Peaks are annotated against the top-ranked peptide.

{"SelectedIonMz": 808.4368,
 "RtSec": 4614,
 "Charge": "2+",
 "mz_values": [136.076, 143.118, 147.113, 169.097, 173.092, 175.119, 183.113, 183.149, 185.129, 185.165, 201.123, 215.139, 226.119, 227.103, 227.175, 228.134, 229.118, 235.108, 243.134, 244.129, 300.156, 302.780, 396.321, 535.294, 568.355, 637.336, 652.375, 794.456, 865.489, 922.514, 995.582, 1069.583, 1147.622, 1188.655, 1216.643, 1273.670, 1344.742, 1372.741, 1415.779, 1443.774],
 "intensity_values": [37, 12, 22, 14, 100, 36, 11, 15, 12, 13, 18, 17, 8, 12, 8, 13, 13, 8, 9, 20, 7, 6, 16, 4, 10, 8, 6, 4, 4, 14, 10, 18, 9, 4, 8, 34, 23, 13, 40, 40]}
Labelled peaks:
173.092 → y2
244.129 → y3
568.355 → b5
794.456 → b7
865.489 → b8
922.514 → b9
1069.583 → b10
535.294 → b10 2+
1216.643 → b11
1273.670 → b12
637.336 → b12 2+
1372.741 → b13
1443.774 → b14
226.119 → y3-H2O
1188.655 → a11
1344.742 → a13
1415.779 → a14
169.097 → internal AP
185.129 → internal AI
227.103 → internal PE
228.134 → internal IN
What it could be:
- LRAINPEAGFFGVAPG [99%]
Mass error: +4.5 ppm
Cleavages seen: 9 of 15
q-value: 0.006
Measured neutral mass: 1614.859 Da
Specificity: one end was not made by the enzyme

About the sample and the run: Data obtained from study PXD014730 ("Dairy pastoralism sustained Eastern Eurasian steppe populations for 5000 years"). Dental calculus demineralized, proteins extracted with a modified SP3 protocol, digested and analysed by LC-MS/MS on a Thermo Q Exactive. Sample details: organism: Homo sapiens (ancient); material: dental calculus; extract: demineralized, SP3 protein extraction. The sample was digested using trypsin. Recorded on Q Exactive.